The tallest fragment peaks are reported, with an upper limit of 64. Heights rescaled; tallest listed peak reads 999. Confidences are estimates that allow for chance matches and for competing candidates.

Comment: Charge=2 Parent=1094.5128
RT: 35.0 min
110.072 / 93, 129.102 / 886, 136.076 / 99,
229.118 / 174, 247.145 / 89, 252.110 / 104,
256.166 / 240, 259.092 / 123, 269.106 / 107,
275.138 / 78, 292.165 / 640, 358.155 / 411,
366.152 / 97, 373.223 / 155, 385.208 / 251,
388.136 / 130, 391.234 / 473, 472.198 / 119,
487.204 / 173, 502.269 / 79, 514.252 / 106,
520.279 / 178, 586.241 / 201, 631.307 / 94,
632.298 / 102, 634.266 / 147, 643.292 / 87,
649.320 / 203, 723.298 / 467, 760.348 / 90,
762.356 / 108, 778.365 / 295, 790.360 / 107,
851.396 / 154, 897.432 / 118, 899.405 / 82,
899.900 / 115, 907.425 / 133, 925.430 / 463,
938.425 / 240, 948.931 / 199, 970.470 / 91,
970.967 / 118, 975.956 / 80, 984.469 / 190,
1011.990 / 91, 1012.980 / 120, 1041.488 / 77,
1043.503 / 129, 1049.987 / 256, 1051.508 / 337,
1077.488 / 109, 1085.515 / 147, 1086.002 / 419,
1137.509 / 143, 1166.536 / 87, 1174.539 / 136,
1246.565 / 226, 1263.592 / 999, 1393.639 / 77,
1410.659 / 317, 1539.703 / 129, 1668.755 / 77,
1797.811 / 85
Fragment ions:
| m/z | ion |
|---|---|
| 358.155 | y3 |
| 472.198 | y4 |
| 586.241 | y5 |
| 723.298 | y6 |
| 851.396 | y7 |
| 938.425 | y8 |
| 1051.508 | y9 |
| 1166.536 | y10 |
| 1263.592 | y11 |
| 632.298 | y11(2+) |
| 1410.659 | y12 |
| 1539.703 | y13 |
| 1668.755 | y14 |
| 899.405 | y15(2+) |
| 948.931 | y16(2+) |
| 1012.980 | y17(2+) |
| 292.165 | b2 |
| 391.234 | b3 |
| 520.279 | b4 |
| 649.320 | b5 |
| 778.365 | b6 |
| 925.430 | b7 |
| 1137.509 | b9 |
| 984.469 | b16(2+) |
| 1049.987 | b17(2+) |
| 1246.565 | y11-17 |
| 1393.639 | y12-17 |
| 275.138 | b2-17 |
| 373.223 | b3-18 |
| 502.269 | b4-18 |
| 631.307 | b5-18 |
| 760.348 | b6-18 |
| 907.425 | b7-18 |
| 975.956 | b16-17(2+) |
| 897.432 | a7 |
| 1085.515 | p-18(2+) |
| 1086.002 | p-17(2+) |
| 229.118 | int VE |
| 252.110 | int HN |
| 259.092 | int EE |
| 269.106 | int HM |
| 366.152 | int HNN |
| 388.136 | int EEE |
| 487.204 | int VEEE |
| 110.072 | H immonium |
| 136.076 | Y immonium |
| 899.900 | y15(2+) 13C |
Best hit: YKVEEEFPDLSKHNNHMA
Certainty: 99%
Mods: none
Chemical formula: C96H142N26O31S
Calculated monoisotopic mass: 2187.0055 Da
Bond coverage: 17 of 17
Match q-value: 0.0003
Protein: creatine kinase (C7ASM1)
Precursor neutral mass: 2187.011 Da

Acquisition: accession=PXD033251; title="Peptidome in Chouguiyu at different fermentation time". The biological source of the sample is Siniperca chuatsi. Recorded for this sample: material: fermented fish (Chouguiyu); treatment: spontaneous fermentation; time: 8 days fermentation; extract: peptide extract (0.01 M HCl, ethanol deproteinised). Protease digestion: not performed. Spectra were recorded on Q Exactive HF using HCD fragmentation.